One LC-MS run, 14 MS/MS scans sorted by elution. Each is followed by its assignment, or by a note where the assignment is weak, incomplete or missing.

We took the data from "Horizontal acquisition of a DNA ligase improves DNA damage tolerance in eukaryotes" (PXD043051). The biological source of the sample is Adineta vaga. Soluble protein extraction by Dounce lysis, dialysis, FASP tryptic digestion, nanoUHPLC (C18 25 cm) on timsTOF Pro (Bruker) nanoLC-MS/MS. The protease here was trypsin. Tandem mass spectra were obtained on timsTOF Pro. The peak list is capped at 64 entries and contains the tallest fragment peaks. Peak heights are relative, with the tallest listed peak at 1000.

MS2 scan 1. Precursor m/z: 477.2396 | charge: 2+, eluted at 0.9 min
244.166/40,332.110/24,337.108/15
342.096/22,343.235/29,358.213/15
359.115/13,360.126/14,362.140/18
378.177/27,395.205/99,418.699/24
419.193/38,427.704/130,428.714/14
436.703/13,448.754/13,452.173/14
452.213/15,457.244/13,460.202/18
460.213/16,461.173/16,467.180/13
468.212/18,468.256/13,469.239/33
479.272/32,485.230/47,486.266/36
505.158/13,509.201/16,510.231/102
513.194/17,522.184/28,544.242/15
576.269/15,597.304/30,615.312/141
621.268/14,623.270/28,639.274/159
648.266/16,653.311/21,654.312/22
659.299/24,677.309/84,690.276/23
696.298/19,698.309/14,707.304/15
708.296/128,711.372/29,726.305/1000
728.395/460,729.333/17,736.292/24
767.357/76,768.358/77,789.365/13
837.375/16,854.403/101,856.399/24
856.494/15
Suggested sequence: VKSEDYGR 95%
Formula: C40H64N12O15 | Calculated mass: 952.4614 Da | Backbone bonds with an ion: 5 of 7
Peak annotations:
395.205 y3
510.231 y4
639.274 y5
726.305 y6
854.403 y7
427.704 y7++
378.177 y3-NH3
621.268 y5-H2O
708.296 y6-H2O
837.375 y7-NH3
418.699 y7-H2O++
419.193 y7-NH3++
332.110 SED internal
460.202 KSED internal

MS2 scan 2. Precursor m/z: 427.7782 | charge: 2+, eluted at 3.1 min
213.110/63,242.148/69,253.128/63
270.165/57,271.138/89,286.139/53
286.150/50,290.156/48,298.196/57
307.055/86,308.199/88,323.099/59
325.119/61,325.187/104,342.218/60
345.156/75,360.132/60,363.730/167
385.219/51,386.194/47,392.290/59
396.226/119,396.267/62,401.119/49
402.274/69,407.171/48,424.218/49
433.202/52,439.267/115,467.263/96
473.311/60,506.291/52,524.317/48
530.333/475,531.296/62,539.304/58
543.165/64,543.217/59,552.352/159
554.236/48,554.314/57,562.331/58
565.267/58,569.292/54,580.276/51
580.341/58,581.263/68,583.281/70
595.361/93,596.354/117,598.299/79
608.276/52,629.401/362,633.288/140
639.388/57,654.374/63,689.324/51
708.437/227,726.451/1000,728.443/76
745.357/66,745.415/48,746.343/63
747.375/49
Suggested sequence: KPVGAAALK 99%
Formula: C39H71N11O10 | Calculated mass: 853.5385 Da | Backbone bonds with an ion: 8 of 8
Peak annotations:
402.274 y4
473.311 y5
530.333 y6
629.401 y7
726.451 y8
363.730 y8++
524.317 b6
595.361 b7
708.437 b8
308.199 b3-NH3
325.187 PVGA internal
396.226 PVGAA internal
467.263 PVGAAA internal

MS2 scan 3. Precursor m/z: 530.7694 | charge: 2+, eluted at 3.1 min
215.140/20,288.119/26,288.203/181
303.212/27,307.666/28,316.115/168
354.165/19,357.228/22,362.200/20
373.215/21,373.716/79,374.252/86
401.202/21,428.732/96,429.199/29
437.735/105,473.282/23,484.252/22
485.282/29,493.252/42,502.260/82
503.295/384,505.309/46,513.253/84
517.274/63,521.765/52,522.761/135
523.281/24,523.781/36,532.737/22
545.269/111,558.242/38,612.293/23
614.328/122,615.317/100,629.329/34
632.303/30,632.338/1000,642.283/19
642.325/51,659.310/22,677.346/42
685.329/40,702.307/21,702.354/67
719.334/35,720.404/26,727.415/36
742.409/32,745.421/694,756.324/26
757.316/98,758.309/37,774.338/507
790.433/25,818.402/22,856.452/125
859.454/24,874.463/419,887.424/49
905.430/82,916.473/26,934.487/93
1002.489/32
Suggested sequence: GEELEEAKR 99%
Formula: C43H73N13O18 | Calculated mass: 1059.5197 Da | Backbone bonds with an ion: 7 of 8
Peak annotations:
303.212 y2
374.252 y3
503.295 y4
632.338 y5
745.421 y6
373.215 y6++
874.463 y7
437.735 y7++
502.260 y8++
316.115 b3
429.199 b4
558.242 b5
357.228 y3-NH3
485.282 y4-H2O
614.328 y5-H2O
615.317 y5-NH3
307.666 y5-H2O++
727.415 y6-H2O
856.452 y7-H2O
428.732 y7-H2O++
493.252 y8-H2O++
288.119 a3
401.202 a4
521.765 prec-H2O++

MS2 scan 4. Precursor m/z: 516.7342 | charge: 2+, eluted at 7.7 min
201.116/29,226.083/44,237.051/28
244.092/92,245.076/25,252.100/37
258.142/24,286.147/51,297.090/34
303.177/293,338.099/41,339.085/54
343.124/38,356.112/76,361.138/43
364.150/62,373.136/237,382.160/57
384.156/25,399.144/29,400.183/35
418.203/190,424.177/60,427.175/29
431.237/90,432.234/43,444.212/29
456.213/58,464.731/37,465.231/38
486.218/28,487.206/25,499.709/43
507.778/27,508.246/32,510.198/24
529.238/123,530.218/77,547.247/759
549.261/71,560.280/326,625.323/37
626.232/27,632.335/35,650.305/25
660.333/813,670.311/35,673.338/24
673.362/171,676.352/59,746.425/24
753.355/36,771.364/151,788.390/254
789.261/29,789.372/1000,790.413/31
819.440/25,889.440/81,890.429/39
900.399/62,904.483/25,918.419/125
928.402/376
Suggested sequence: NEEIEDQR 95%
Formula: C40H65N13O19 | Calculated mass: 1031.4520 Da | Backbone bonds with an ion: 6 of 7
Peak annotations:
303.177 y2
418.203 y3
547.247 y4
660.333 y5
789.372 y6
918.419 y7
244.092 b2
373.136 b3
486.218 b4
286.147 y2-NH3
529.238 y4-H2O
530.218 y4-NH3
771.364 y6-H2O
900.399 y7-H2O
226.083 b2-H2O
356.112 b3-NH3
245.076 ED internal
487.206 EIED internal

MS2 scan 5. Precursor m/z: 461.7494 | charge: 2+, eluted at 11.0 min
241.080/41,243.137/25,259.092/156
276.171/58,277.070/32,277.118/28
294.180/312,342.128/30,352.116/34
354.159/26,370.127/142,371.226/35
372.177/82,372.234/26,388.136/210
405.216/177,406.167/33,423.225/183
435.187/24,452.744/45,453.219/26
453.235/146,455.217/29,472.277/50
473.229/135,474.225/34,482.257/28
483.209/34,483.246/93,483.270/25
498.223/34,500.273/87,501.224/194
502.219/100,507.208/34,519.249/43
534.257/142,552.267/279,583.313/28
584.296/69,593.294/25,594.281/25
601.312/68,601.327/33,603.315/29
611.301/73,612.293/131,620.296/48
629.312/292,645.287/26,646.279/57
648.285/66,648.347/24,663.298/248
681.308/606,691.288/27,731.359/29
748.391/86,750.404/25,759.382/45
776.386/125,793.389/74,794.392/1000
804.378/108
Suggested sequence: KLEEEFK 85% or KIEEEFK 10%
Formula: C42H67N9O14 | Calculated mass: 921.4807 Da | Backbone bonds with an ion: 6 of 6
Peak annotations (first sequence):
294.180 y2
423.225 y3
552.267 y4
681.308 y5
794.392 y6
371.226 b3
500.273 b4
629.312 b5
776.386 b6
276.171 y2-H2O
405.216 y3-H2O
534.257 y4-H2O
663.298 y5-H2O
482.257 b4-H2O
483.246 b4-NH3
611.301 b5-H2O
612.293 b5-NH3
472.277 a4
748.391 a6
452.744 prec-H2O++
453.235 prec-NH3++
241.080 EE-H2O internal
259.092 EE internal
277.118 EF internal
370.127 EEE-H2O internal
372.177 LEE internal
388.136 EEE internal

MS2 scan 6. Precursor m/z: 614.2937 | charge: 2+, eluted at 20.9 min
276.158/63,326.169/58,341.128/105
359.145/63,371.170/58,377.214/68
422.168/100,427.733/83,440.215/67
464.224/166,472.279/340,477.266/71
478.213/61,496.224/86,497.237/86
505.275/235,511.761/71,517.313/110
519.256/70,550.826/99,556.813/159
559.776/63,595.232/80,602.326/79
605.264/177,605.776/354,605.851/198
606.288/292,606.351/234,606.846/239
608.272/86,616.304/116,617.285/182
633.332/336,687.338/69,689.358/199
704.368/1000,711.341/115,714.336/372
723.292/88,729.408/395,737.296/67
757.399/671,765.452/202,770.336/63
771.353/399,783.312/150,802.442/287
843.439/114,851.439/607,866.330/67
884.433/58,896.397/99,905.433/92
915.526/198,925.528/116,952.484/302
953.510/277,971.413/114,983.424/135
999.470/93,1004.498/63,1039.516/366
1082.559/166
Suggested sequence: GMSTFAQQTTR 99%
Formula: C50H82N16O18S | Calculated mass: 1226.5714 Da | Backbone bonds with an ion: 7 of 10
Peak annotations:
377.214 y3
505.275 y4
633.332 y5
704.368 y6
851.439 y7
952.484 y8
1039.516 y9
616.304 y5-NH3
687.338 y6-NH3
605.776 prec-NH3++

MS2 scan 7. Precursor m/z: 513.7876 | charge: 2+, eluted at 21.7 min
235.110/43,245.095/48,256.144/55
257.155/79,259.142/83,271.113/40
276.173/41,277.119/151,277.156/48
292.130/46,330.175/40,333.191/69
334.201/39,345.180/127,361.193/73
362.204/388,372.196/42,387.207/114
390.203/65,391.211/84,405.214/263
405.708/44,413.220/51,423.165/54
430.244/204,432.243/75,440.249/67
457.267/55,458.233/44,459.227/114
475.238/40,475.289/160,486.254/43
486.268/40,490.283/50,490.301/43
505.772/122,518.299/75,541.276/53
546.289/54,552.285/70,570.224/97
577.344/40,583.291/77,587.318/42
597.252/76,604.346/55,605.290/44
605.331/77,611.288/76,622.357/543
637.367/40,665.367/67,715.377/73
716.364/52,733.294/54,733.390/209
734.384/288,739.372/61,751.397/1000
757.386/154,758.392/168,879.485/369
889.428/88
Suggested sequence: FKEFLSQK 85%
Formula: C49H75N11O13 | Calculated mass: 1025.5546 Da | Backbone bonds with an ion: 5 of 7
Peak annotations:
362.204 y3
475.289 y4
622.357 y5
751.397 y6
879.485 y7
440.249 y7++
276.173 b2
405.214 b3
552.285 b4
665.367 b5
333.191 b5++
345.180 y3-NH3
604.346 y5-H2O
605.331 y5-NH3
733.390 y6-H2O
259.142 b2-NH3
387.207 b3-H2O
734.384 b6-H2O
277.119 EF internal
372.196 EFL-H2O internal
390.203 EFL internal
518.299 KEFL internal

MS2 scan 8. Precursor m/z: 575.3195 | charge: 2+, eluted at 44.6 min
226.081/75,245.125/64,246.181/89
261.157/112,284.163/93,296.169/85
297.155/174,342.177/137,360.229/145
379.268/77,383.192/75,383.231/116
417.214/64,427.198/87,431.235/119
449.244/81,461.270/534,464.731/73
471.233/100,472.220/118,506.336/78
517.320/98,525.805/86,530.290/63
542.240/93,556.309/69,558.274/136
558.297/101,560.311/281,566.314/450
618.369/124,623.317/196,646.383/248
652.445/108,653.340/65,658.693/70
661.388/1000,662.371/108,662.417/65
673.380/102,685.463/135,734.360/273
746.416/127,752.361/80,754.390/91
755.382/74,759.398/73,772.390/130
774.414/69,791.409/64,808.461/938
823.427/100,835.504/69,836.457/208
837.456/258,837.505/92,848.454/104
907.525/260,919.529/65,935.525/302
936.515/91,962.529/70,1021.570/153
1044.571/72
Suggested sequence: QNVFSLTVNK 99%
Formula: C51H84N14O16 | Calculated mass: 1148.6190 Da | Backbone bonds with an ion: 7 of 9
Peak annotations:
261.157 y2
360.229 y3
461.270 y4
661.388 y6
808.461 y7
907.525 y8
1021.570 y9
342.177 b3
226.081 b2-NH3
471.233 b4-H2O
472.220 b4-NH3
558.274 b5-H2O
772.390 b7-H2O
566.314 prec-H2O++

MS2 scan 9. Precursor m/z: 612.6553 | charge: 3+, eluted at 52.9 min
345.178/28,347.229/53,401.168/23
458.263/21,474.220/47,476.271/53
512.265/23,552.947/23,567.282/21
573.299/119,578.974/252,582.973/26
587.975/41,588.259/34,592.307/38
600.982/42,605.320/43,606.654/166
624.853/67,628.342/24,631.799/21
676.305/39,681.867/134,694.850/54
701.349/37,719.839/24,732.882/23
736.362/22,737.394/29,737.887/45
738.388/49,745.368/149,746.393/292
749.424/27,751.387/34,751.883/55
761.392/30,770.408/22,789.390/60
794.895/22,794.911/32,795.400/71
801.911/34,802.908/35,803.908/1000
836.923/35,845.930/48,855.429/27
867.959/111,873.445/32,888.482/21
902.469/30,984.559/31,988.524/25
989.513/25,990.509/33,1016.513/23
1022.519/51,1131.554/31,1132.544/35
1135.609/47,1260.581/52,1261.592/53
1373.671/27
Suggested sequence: no peptide assigned

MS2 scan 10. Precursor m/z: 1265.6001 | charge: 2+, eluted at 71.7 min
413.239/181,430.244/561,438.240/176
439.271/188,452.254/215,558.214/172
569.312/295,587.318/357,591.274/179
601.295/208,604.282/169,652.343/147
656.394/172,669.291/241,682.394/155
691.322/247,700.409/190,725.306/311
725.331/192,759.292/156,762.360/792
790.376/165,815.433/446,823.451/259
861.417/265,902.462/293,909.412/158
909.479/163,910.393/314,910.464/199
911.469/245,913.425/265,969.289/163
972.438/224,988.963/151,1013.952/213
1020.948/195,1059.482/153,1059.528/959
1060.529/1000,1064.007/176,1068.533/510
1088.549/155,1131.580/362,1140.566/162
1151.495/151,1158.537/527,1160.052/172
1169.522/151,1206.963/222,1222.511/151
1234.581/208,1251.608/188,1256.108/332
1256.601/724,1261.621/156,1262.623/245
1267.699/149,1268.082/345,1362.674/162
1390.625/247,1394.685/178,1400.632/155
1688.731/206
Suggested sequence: no reliable match

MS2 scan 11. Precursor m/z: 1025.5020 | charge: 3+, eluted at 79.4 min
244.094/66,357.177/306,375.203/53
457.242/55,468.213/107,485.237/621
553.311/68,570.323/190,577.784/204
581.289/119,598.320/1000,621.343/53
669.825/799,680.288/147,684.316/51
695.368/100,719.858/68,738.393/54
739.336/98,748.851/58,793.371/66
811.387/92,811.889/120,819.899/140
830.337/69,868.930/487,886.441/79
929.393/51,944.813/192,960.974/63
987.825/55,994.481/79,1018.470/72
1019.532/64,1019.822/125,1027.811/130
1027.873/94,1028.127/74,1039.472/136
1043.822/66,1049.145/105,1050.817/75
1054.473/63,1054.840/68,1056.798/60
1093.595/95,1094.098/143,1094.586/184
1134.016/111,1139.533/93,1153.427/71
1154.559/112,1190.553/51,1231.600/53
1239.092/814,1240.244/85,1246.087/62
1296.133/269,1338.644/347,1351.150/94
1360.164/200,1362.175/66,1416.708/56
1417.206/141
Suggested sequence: unidentified

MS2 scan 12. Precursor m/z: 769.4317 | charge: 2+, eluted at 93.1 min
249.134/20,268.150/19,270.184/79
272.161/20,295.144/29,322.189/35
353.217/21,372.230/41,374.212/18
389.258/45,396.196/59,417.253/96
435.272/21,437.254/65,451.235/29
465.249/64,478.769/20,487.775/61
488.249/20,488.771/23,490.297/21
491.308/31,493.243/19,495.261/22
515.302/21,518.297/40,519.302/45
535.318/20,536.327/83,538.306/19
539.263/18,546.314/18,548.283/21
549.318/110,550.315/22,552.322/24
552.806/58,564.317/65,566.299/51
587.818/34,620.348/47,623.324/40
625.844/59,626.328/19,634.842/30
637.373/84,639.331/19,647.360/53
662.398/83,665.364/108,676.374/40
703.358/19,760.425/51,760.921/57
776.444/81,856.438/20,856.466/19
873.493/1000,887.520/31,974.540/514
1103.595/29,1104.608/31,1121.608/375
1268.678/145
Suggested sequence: unassigned

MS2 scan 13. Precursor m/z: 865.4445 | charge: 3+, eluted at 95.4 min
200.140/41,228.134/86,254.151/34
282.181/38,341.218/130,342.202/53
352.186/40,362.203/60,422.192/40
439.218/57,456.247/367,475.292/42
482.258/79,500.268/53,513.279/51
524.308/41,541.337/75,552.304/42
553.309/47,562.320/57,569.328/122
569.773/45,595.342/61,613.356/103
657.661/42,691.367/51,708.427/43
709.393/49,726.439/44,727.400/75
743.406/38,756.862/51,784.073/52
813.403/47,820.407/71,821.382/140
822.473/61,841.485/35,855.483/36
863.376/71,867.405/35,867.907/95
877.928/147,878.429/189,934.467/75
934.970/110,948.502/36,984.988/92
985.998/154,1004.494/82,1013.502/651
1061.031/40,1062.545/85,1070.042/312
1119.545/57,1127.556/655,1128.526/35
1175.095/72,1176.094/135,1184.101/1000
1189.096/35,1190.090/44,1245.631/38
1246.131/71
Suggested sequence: QVLNNGLPVWGHSSTRYNPVNNK 30%
Peak annotations:
1127.556 y20++
1184.101 y21++
228.134 b2
341.218 b3
1061.031 b19++
1175.095 y21-H2O++
200.140 a2

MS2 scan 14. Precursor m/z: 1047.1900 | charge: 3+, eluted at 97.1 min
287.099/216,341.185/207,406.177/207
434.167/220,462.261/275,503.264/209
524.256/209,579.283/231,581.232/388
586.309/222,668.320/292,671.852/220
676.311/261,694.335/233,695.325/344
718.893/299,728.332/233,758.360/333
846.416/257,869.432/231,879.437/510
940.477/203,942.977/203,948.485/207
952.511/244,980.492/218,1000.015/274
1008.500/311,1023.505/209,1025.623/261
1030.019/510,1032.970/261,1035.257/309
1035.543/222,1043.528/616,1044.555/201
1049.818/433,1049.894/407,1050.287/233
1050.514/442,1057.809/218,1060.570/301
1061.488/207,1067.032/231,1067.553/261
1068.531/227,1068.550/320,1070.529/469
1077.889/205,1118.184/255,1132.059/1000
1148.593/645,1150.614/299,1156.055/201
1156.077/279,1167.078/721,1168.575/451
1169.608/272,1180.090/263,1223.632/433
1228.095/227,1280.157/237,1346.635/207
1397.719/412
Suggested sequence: unidentified